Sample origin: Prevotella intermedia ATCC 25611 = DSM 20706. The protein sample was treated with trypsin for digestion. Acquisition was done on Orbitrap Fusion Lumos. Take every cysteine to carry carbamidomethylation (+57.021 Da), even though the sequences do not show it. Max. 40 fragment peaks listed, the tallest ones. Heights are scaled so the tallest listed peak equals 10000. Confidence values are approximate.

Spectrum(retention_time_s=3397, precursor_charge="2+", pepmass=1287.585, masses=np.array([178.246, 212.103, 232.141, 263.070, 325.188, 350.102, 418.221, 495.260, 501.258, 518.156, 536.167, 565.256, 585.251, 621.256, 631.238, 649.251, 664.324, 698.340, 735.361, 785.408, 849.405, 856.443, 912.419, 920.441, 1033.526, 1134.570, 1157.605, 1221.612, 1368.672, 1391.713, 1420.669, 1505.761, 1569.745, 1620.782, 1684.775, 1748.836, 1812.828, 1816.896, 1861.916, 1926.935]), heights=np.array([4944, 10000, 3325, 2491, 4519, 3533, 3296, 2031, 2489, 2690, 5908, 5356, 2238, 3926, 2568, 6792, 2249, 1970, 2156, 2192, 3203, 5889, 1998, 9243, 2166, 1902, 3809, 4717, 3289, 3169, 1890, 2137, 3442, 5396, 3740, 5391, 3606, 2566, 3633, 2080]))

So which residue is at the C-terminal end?
Arginine, written R.

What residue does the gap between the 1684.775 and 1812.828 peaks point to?
The two peaks differ by 128.053; this matches glutamine (Q), residue mass 128.059.

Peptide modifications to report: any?
Yes, it carries oxidation on M5 and oxidation on M20.

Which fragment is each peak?
y2 (232.141), y3 (418.221), y4 (565.256), y5 (664.324), y6 (735.361), y7 (849.405), y8 (920.441), y9 (1033.526), y10 (1134.570), y11 (1221.612), y12 (1368.672), y14 (1569.745), y15 (1684.775), y16 (1812.828), b5 (536.167), b6 (649.251), y4-CH4SO (501.258), y7-CH4SO (785.408), y8-CH4SO (856.443), y11-CH4SO (1157.605), y13-CH4SO (1391.713), y15-CH4SO (1620.782), y16-CH4SO (1748.836), y17-CH4SO (1861.916), b5-H2O (518.156), b6-CH4SO (585.251), b6-H2O (631.238), b7-CH4SO (698.340), a6 (621.256), int. DM(ox) (263.070), int. SDM(ox) (350.102)

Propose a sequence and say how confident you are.
DASDM(ox)IIQDNSFSTIANAVM(ox)WGR
Confidence in the match: 0.99